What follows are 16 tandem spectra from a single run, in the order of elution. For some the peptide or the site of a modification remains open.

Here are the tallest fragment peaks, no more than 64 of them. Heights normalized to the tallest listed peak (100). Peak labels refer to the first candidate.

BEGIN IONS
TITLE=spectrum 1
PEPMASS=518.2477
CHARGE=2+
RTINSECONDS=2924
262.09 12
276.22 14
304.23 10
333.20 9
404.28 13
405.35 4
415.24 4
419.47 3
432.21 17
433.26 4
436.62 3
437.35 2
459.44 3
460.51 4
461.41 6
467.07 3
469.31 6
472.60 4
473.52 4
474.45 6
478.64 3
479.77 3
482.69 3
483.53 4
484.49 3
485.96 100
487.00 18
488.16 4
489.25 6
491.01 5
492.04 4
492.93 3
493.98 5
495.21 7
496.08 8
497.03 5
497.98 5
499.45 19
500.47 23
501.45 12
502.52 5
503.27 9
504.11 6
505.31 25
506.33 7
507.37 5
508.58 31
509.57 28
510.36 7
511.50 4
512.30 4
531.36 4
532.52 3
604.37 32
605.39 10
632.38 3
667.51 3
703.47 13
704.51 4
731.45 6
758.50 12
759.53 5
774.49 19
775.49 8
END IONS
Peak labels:
mz,ion
404.28,y4+
505.31,y5+
604.37,y6+
703.47,y7+
774.49,y8+
262.09,b2+
333.20,b3+
432.21,b4+
531.36,b5+
632.38,b6+
415.24,b4-NH3+
405.35,y4+ isotope
433.26,b4+ isotope
506.33,y5+ isotope
605.39,y6+ isotope
704.51,y7+ isotope
775.49,y8+ isotope
Peptide matches: {"NM[Oxidation]AVVTGGDR": 0.99}
PTMs: oxidation on M2
Chemical formula: C40H70N14O16S
Theoretical neutral mass: 1034.4815 Da
Matched intensity: 30%
From protein: DRTGG domain-containing protein (Synpcc7942_0863, Q31PX6)

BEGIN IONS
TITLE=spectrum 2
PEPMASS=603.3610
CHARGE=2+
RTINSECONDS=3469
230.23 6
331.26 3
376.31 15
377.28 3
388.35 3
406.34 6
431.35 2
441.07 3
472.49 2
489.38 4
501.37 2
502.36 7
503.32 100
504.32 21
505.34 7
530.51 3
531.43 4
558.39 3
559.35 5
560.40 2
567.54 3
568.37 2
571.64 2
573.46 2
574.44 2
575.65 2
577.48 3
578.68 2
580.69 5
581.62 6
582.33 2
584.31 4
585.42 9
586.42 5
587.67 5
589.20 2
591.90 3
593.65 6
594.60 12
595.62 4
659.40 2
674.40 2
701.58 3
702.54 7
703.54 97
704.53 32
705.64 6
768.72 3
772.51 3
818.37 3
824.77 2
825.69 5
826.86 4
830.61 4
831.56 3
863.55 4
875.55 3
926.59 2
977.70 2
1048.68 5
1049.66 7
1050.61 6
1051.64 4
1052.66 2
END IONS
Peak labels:
mz,ion
376.31,y1+
703.54,y4+
818.37,y5+
875.55,y6+
331.26,b1+
388.35,b2+
503.32,b3+
701.58,b5+
830.61,b6+
584.31,b4-H2O+
585.42,b4-NH3+
594.60,p-H2O++
377.28,y1+ isotope
504.32,b3+ isotope
704.53,y4+ isotope
Peptide matches: {"[TMT6plex]-TGN[Deamidated]VVEK[TMT6plex]": 0.95}
PTMs: a TMT 6/10/11-plex tag on the N-terminus, deamidation on N3 and a TMT 6/10/11-plex tag on K7
Chemical formula: C47[13C]8H94N10[15N]2O17
Theoretical neutral mass: 1204.7069 Da
Matched intensity: 63%
From protein: Elongation factor P (efp, Q54760)

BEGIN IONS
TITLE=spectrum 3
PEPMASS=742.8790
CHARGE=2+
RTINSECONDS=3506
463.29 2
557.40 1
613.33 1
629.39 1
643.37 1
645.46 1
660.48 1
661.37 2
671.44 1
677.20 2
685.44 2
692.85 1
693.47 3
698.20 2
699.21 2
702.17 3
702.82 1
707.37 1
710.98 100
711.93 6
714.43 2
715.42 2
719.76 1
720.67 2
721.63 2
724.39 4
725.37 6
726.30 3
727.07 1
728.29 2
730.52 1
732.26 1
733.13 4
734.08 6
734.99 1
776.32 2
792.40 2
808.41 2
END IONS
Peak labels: -
Peptide matches: no confident match

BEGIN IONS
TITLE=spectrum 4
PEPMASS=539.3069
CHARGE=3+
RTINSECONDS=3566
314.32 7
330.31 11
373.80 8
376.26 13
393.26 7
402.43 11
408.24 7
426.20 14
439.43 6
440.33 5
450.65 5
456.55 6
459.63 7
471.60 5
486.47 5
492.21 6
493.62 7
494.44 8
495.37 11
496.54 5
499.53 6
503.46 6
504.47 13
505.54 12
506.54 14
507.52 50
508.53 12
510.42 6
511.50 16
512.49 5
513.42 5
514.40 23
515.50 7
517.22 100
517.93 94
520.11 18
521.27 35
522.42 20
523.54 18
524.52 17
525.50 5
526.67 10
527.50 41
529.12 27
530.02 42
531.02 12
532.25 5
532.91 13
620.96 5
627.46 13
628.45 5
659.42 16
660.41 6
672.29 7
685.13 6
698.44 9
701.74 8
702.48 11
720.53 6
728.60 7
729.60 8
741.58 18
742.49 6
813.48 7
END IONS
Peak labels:
mz,ion
376.26,y1+
659.42,y4+
330.31,y4++
402.43,y6++
495.37,y8++
514.40,b3+
627.46,b4+
698.44,b5+
813.48,b6+
515.50,b3+ isotope
628.45,b4+ isotope
660.41,y4+ isotope
Peptide matches: {"[TMT6plex]-GQVIADGSAT[Dehydrated]EK[TMT6plex]": 0.30, "[TMT6plex]-GQVIADGS[Dehydrated]ATEK[TMT6plex]": 0.05}
Positional isomers that this scan does not fully resolve.

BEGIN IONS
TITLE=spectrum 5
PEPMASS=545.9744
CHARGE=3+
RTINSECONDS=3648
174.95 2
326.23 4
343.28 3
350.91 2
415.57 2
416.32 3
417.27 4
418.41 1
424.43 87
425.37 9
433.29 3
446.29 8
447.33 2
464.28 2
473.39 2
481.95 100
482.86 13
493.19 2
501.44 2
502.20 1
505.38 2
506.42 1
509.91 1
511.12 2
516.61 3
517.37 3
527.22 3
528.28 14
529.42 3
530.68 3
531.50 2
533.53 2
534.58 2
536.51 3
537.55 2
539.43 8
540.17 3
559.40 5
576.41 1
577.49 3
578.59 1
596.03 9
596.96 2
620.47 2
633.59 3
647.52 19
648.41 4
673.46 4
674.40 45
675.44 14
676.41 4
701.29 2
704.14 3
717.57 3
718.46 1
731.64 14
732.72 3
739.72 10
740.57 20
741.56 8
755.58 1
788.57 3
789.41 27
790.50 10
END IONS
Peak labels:
mz,ion
343.28,y3+
424.43,y5++
481.95,y6++
539.43,y7++
596.03,y8++
446.29,b2+
559.40,b3+
674.40,b4+
789.41,b5+
647.52,b7++
731.64,b9++
326.23,y3-NH3+
447.33,b2+ isotope
675.44,b4+ isotope
790.50,b5+ isotope
Peptide matches: {"[TMT6plex]-SEIN[Deamidated]DFK[TMT6plex]PAR": 0.99}
PTMs: a TMT 6/10/11-plex tag on the N-terminus, deamidation on N4 and a TMT 6/10/11-plex tag on K7
Chemical formula: C67[13C]8H120N16[15N]2O22
Theoretical neutral mass: 1634.9034 Da
Matched intensity: 67%
From protein: Circadian clock oscillator protein KaiC (kaiC, Q79PF4)

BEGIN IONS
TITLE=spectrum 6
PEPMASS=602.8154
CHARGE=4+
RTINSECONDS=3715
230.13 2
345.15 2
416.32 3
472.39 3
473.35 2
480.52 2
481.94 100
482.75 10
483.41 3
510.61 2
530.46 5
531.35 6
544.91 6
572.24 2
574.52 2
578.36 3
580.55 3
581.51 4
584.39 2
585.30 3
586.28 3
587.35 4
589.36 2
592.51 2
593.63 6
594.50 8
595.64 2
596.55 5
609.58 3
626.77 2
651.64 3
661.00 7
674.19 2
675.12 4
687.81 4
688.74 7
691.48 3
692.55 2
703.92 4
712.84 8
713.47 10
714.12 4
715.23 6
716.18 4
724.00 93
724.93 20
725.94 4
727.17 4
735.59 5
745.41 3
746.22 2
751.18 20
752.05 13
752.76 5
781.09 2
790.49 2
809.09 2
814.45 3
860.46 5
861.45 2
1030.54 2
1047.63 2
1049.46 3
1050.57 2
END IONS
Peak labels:
mz,ion
481.94,y6++
596.55,y9++
661.00,y10++
416.32,b1+
724.00,b11++
713.47,b15+++
589.36,a3+
Peptide matches: {"[TMT6plex]-WNSGREEEGGN[Deamidated]LGYK[TMT6plex]PR": 0.80, "[TMT6plex]-WN[Deamidated]SGREEEGGNLGYK[TMT6plex]PR": 0.15}
Positional isomers that this scan does not fully resolve.

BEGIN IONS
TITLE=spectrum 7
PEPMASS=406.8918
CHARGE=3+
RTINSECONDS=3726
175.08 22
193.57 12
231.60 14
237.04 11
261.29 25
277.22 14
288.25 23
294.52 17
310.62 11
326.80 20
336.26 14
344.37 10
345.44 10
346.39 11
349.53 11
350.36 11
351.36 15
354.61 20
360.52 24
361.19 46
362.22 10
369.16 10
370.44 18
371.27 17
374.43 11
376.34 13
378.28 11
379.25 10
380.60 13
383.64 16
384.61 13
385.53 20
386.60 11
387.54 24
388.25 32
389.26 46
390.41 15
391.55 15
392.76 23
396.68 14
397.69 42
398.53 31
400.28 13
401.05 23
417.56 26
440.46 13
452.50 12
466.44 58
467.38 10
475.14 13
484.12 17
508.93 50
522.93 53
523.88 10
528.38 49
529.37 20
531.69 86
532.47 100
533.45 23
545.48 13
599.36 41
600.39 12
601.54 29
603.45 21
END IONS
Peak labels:
mz,ion
175.08,y1+
288.25,y2+
603.45,y5+
466.44,b9++
522.93,b10++
417.56,y7++ or b8++
Peptide matches: {"SRAATEFAPLR": 0.85}
PTMs: none
Chemical formula: C53H87N17O16
Theoretical neutral mass: 1217.6517 Da
Matched intensity: 14%

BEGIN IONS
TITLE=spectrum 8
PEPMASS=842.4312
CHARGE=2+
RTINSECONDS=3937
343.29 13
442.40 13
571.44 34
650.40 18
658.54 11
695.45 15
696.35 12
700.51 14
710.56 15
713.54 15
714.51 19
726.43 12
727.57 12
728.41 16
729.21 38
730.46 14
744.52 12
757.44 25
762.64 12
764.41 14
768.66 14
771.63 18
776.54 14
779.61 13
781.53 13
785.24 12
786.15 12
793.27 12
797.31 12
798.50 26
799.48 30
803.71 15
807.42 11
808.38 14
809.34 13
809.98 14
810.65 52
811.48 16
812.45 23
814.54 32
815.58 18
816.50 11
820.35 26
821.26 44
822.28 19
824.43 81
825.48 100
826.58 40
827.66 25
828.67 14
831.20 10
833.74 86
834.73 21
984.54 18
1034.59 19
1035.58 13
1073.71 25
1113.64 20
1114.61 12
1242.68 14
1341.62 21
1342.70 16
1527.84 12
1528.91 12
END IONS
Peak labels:
mz,ion
650.40,y6+
764.41,y7+
984.54,y9+
1242.68,y11+
1341.62,y12+
343.29,b1+
442.40,b2+
571.44,b3+
700.51,b4+
757.44,b5+
1034.59,b7+
1113.64,y10+ or b8-H2O+
833.74,p-H2O++
1035.58,b7+ isotope
1342.70,y12+ isotope
Peptide matches: {"[TMT6plex]-LVEEGYNPSYGAR": 0.99}
PTMs: a TMT 6/10/11-plex tag on the N-terminus
Chemical formula: C72[13C]4H115N18[15N]O24
Theoretical neutral mass: 1682.8467 Da
Matched intensity: 25%

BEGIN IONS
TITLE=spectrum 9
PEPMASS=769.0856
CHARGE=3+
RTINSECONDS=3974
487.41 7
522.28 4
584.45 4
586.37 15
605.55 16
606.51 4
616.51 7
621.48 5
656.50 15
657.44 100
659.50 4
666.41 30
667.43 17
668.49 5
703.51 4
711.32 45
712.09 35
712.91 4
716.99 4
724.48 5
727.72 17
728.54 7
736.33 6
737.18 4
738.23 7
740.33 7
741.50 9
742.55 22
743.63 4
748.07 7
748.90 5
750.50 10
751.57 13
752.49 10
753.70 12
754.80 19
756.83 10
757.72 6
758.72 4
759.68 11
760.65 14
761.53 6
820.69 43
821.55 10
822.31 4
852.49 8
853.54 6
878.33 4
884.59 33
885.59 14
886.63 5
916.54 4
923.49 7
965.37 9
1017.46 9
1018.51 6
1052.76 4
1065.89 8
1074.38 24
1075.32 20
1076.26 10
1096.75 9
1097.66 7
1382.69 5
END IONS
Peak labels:
mz,ion
884.59,y8+
1096.75,y10+
727.72,y11++
820.69,y13++
965.37,y16++
666.41,b4+
852.49,b6+
605.55,b7++
711.32,b9++
1017.46,b15++
667.43,b4+ isotope
885.59,y8+ isotope
1097.66,y10+ isotope
Peptide matches: {"[TMT6plex]-FSSN[Deamidated]GEK[TMT6plex]PDVTTTPIPR": 0.98}
PTMs: a TMT 6/10/11-plex tag on the N-terminus, deamidation on N4 and a TMT 6/10/11-plex tag on K7
Chemical formula: C96[13C]8H167N23[15N]2O33
Theoretical neutral mass: 2304.2367 Da
Matched intensity: 32%
From protein: Elongator protein 3/MiaB/NifB (Synpcc7942_1621, Q31MR8)

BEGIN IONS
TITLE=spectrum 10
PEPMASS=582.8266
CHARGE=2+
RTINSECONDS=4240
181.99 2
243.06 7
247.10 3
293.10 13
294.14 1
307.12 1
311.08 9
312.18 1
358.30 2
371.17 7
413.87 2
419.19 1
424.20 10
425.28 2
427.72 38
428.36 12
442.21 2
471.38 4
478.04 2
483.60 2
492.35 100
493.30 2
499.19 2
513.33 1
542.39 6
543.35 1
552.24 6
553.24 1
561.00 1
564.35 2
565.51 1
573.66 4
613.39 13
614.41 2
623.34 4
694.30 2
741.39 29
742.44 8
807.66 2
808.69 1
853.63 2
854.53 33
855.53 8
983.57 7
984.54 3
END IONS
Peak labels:
mz,ion
311.08,y2+
424.20,y3+
552.24,y4+
623.34,y5+
358.30,b1+
471.38,b2+
542.39,b3+
613.39,b4+
741.39,b5+
854.53,b6+
983.57,b7+
293.10,y2-H2O+
425.28,y3+ isotope
543.35,b3+ isotope
553.24,y4+ isotope
614.41,b4+ isotope
742.44,b5+ isotope
855.53,b6+ isotope
984.54,b7+ isotope
Peptide matches: {"[TMT6plex]-QIAAQIEY": 0.99}
PTMs: a TMT 6/10/11-plex tag on the N-terminus
Chemical formula: C50[13C]4H86N11[15N]O16
Theoretical neutral mass: 1163.6389 Da
Matched intensity: 44%
From protein: Ribulose bisphosphate carboxylase small subunit (cbbS, Q31NB2)
Peptide ends: one end was not made by the enzyme

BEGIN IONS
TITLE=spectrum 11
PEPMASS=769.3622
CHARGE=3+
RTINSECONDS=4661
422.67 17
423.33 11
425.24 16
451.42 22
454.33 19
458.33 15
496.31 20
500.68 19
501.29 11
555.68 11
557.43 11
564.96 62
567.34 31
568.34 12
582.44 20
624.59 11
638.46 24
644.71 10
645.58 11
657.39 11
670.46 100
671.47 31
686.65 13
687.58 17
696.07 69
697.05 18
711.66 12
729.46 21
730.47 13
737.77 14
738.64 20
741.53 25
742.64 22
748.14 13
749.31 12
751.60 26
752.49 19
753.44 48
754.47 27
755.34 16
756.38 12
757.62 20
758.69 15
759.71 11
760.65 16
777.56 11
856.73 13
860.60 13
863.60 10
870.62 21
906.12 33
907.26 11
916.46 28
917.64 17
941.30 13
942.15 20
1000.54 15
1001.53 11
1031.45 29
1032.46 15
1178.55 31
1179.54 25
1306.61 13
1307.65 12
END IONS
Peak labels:
mz,ion
425.24,y3+
496.31,y4+
567.34,y5+
753.44,y6+
916.46,y7+
1031.45,y8+
1178.55,y9+
1306.61,y10+
454.33,b2+
582.44,b3+
729.46,b4+
451.42,b6++
1000.54,b7+
564.96,b8++
638.46,b9++
696.07,b10++
777.56,b11++
870.62,b12++
906.12,b13++
568.34,y5+ isotope
730.47,b4+ isotope
754.47,y6+ isotope
917.64,y7+ isotope
1001.53,b7+ isotope
1032.46,y8+ isotope
1179.54,y9+ isotope
1307.65,y10+ isotope
Peptide matches: {"[TMT6plex]-SHQFN[Deamidated]GVQFDYWAAYSR": 0.95}
PTMs: a TMT 6/10/11-plex tag on the N-terminus and deamidation on N5
Chemical formula: C104[13C]4H145N26[15N]O30
Theoretical neutral mass: 2305.0755 Da
Matched intensity: 51%
From protein: Dihydroorotase (Synpcc7942_0486, Q31R01)

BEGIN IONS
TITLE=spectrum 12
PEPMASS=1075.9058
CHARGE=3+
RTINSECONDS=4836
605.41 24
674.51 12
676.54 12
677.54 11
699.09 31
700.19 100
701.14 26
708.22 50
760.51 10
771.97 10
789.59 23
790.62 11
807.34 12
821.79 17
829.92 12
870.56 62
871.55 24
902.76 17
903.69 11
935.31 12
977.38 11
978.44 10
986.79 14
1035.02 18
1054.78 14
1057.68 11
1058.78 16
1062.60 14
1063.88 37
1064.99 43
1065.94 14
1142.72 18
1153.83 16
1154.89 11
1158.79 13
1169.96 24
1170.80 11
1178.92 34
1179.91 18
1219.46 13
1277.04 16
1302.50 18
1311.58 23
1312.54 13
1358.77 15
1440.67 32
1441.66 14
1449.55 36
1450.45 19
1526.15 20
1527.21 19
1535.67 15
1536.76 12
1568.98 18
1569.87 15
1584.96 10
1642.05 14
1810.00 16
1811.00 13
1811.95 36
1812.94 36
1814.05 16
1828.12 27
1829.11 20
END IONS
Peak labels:
mz,ion
674.51,y8+
1158.79,y13+
1358.77,y15+
1584.96,y17+
1828.12,y20+
1219.46,y25++
1311.58,y27++
1449.55,y29++
605.41,b3+
676.54,b4+
789.59,b5+
902.76,b6+
700.19,b10++
771.97,b12++
1642.05,b13+
821.79,b13++
1035.02,b17++
1277.04,b22++
1440.67,b26++
1153.83,y24-H2O++
790.62,b5+ isotope
903.69,b6+ isotope
1829.11,y20+ isotope
Peptide matches: {"[TMT6plex]-VFEALIQRPDGSVPESLGSQP[Oxidation]VAVASGGGR": 0.20, "[TMT6plex]-VFEALIQRPDGSVP[Oxidation]ESLGSQPVAVASGGGR": 0.10}
Positional isomers that this scan does not fully resolve.

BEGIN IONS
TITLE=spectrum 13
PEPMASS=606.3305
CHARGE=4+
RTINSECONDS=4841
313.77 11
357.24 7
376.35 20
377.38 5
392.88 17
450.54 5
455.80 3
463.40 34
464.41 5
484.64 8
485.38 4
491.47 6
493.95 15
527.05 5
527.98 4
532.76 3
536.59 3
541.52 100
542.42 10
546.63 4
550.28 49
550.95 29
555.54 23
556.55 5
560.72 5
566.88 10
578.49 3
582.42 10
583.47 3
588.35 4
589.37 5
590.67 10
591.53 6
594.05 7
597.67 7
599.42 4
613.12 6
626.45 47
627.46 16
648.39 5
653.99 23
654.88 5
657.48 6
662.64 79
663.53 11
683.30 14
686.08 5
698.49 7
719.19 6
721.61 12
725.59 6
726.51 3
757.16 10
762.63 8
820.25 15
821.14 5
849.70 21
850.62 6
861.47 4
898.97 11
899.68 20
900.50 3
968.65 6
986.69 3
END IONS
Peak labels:
mz,ion
376.35,y1+
463.40,y2+
626.45,y3+
313.77,y3++
725.59,y4+
555.54,y9++
613.12,y10++
662.64,y11++
719.19,y12++
762.63,y13++
820.25,y14++
485.38,b3+
599.42,b4+
392.88,b6++
986.69,b8+
493.95,b8++
550.28,b9++
721.61,b13++
757.16,b14++
849.70,b16++
898.97,b17++
582.42,b4-NH3+
968.65,b8-H2O+
377.38,y1+ isotope
464.41,y2+ isotope
583.47,b4-NH3+ isotope
627.46,y3+ isotope
726.51,y4+ isotope
Peptide matches: {"[TMT6plex]-ALANNADSLVN[Deamidated]GAANAVYSK[TMT6plex]": 0.95}
PTMs: a TMT 6/10/11-plex tag on the N-terminus, deamidation on N11 and a TMT 6/10/11-plex tag on K20
Chemical formula: C99[13C]8H174N26[15N]2O35
Theoretical neutral mass: 2421.2905 Da
Matched intensity: 55%

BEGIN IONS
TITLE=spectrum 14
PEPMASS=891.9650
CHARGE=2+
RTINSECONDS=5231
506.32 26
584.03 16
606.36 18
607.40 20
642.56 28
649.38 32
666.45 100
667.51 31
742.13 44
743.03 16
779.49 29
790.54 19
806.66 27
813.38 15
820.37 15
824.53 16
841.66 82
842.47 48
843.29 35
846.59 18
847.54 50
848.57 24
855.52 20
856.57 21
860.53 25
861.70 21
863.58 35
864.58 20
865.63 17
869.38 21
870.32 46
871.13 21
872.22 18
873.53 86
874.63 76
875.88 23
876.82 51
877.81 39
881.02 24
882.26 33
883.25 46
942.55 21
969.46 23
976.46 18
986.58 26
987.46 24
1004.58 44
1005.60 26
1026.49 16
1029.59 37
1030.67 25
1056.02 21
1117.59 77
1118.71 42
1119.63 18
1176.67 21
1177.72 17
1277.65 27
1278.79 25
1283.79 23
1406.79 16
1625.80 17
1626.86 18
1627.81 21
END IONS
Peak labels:
mz,ion
666.45,y6+
779.49,y7+
942.55,y8+
1029.59,y9+
1176.67,y10+
1277.65,y11+
1406.79,y12+
506.32,b2+
607.40,b3+
841.66,b5+
1004.58,b6+
1117.59,b7+
649.38,y6-NH3+
986.58,b6-H2O+
813.38,a5+
883.25,p-H2O++
667.51,y6+ isotope
842.47,b5+ isotope
1005.60,b6+ isotope
1030.67,y9+ isotope
1118.71,b7+ isotope
1177.72,y10+ isotope
1278.79,y11+ isotope
Peptide matches: {"[TMT6plex]-FETFSYLPPLSD[Dehydrated]R": 0.50, "[TMT6plex]-FETFSYLPPLS[Dehydrated]DR": 0.30}
Positional isomers that this scan does not fully resolve.

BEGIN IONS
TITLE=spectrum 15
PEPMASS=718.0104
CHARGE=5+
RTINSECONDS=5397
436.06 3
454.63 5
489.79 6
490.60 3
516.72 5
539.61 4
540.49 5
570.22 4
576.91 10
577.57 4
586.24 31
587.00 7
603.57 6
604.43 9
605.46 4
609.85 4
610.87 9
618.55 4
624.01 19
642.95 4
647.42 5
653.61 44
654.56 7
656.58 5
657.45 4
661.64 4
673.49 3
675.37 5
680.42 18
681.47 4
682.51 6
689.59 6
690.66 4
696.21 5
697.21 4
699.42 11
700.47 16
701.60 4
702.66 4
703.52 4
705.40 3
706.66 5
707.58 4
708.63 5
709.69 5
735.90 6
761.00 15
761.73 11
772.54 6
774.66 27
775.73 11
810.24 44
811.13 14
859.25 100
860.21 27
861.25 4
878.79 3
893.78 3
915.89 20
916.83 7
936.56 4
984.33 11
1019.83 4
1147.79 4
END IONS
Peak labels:
mz,ion
647.42,y5+
859.25,y12++
915.89,y13++
610.87,y13+++
984.33,y14++
680.42,y15+++
761.00,y17+++
653.61,b10++
774.66,b12++
810.24,b13++
624.01,b15+++
586.24,b3+ or b14+++
Peptide matches: {"[TMT6plex]-REAALHAVLDLEAHLPK[TMT6plex]DEELEFLVIR selected as M+1": 0.99}
PTMs: a TMT 6/10/11-plex tag on the N-terminus and a TMT 6/10/11-plex tag on K17
Chemical formula: C157[13C]8H268N40[15N]2O46
Theoretical neutral mass: 3584.0132 Da
Matched intensity: 53%
From protein: Small ribosomal subunit protein bS1 (rpsA, O33698)

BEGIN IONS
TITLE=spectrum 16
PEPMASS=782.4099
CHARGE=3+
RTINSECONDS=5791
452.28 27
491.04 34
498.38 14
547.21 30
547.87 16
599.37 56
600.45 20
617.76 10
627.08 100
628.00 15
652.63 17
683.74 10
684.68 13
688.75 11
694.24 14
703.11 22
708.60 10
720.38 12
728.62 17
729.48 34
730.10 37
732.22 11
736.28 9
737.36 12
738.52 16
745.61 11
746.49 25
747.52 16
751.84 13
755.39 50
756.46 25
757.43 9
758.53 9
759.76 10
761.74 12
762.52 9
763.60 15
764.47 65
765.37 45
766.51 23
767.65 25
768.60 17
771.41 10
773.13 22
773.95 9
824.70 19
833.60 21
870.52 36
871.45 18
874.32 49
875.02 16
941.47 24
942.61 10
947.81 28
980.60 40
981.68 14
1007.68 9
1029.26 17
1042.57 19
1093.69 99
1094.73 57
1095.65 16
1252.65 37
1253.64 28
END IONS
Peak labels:
mz,ion
452.28,y3+
599.37,y4+
755.39,y6+
870.52,y7+
941.47,y8+
1042.57,y9+
1252.65,y11+
627.08,y11++
683.74,y12++
833.60,b5+
980.60,b6+
1093.69,b7+
652.63,b9++
703.11,b10++
738.52,b11++
824.70,b13++
874.32,b14++
947.81,b15++
1029.26,b16++
729.48,b11-H2O++
600.45,y4+ isotope
756.46,y6+ isotope
871.45,y7+ isotope
942.61,y8+ isotope
981.68,b6+ isotope
1094.73,b7+ isotope
1253.64,y11+ isotope
Peptide matches: {"[TMT6plex]-FNVDQFLPITAN[Deamidated]GVFYNR": 0.99}
PTMs: a TMT 6/10/11-plex tag on the N-terminus and deamidation on N12
Chemical formula: C107[13C]4H162N25[15N]O30
Theoretical neutral mass: 2344.2055 Da
Matched intensity: 58%

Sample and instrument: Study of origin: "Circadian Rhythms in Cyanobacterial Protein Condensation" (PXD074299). Sample: Synechococcus elongatus PCC 7942 = FACHB-805. Experimental condition: strain: PCC 7942; time: dawn; extract: insoluble pellet fraction. Protein digestion was performed with trypsin. Spectra from Orbitrap Fusion Lumos, fragmentation method CID. Fragment m/z values are accurate only to about 0.5.